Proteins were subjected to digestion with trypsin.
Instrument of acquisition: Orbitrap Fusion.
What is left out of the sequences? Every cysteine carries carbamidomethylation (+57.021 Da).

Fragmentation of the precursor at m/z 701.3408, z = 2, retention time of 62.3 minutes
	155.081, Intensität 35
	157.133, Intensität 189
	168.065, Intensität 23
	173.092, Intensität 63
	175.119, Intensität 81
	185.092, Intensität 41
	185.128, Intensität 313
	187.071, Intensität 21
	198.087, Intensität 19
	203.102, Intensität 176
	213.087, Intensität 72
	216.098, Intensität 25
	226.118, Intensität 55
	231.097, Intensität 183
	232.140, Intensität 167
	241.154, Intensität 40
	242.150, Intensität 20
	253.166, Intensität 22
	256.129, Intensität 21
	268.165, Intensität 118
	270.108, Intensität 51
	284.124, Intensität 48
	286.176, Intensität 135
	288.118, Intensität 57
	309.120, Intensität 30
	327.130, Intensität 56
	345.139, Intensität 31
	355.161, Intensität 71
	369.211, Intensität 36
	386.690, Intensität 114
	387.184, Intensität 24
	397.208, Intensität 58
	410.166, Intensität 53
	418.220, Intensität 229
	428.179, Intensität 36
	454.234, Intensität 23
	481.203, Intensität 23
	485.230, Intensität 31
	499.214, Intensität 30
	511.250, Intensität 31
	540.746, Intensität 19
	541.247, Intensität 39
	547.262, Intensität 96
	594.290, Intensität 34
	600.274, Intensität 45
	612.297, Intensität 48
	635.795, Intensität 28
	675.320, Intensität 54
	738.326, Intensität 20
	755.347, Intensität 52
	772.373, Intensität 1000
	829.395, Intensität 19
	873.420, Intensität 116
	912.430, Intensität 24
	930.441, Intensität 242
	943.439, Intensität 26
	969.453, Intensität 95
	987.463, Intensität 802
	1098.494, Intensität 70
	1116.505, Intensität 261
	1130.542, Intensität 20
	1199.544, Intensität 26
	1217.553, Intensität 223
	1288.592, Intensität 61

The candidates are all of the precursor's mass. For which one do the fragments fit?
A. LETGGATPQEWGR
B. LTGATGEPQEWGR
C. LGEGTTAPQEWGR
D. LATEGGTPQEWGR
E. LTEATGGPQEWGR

It is D, LATEGGTPQEWGR.

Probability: 99%
Peak annotations: [(155.08, "int. AT-H2O"), (157.13, "a_2"), (173.09, "int. AT"), (175.12, "y_1"), (185.13, "b_2"), (187.07, "int. EG"), (198.09, "int. GGT-H2O"), (203.10, "int. TE-CO"), (213.09, "int. TE-H2O"), (216.10, "int. GGT"), (226.12, "int. PQ"), (231.10, "int. TE"), (232.14, "y_2"), (256.13, "int. GTP"), (268.17, "b_3-H2O"), (270.11, "int. TEG-H2O"), (286.18, "b_3"), (288.12, "int. TEG"), (345.14, "int. TEGG"), (355.16, "int. PQE"), (386.69, "y_6++"), (397.21, "b_4-H2O"), (418.22, "y_3"), (485.23, "y_9-H2O++"), (511.25, "b_6-H2O"), (547.26, "y_4"), (600.27, "y_11-H2O++"), (612.30, "b_7-H2O"), (635.80, "y_12-H2O++"), (675.32, "y_5"), (755.35, "y_6-NH3"), (772.37, "y_6"), (873.42, "y_7"), (912.43, "y_8-H2O"), (930.44, "y_8"), (969.45, "y_9-H2O"), (987.46, "y_9"), (1098.49, "y_10-H2O"), (1116.51, "y_10"), (1199.54, "y_11-H2O"), (1217.55, "y_11"), (1288.59, "y_12")]